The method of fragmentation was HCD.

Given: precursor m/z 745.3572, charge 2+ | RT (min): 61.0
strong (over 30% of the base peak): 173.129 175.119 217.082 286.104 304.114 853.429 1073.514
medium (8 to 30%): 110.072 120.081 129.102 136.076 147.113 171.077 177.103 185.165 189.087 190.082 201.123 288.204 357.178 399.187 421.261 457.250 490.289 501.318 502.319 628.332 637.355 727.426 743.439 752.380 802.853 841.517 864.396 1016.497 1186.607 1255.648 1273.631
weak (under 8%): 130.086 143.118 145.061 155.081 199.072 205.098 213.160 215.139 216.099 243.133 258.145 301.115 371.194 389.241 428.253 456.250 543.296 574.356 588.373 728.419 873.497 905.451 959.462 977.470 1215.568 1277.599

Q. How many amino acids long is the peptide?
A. The peptide has 13 residues.

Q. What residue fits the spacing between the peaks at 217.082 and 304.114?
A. Here the gap is 87.032, a match for serine (S) with its residue mass of 87.032.

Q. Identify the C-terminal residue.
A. Lysine (K)

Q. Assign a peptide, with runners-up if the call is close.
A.
1) SESIGYTN[Deamidated]FTLEK 99%

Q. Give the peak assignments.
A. 120.081 Imm-F; 129.102 y1-H2O; 130.086 y1-NH3; 136.076 Imm-Y; 147.113 y1; 173.129 SI-CO internal; 189.087 a2; 199.072 b2-H2O; 201.123 SI internal; 215.139 TL internal; 217.082 b2; 243.133 LE internal; 258.145 y2-H2O; 286.104 b3-H2O; 304.114 b3; 389.241 y3; 399.187 b4-H2O; 490.289 y4; 637.355 y5; 752.380 y6; 853.429 y7; 1016.497 y8; 1073.514 y9; 1186.607 y10; 1273.631 y11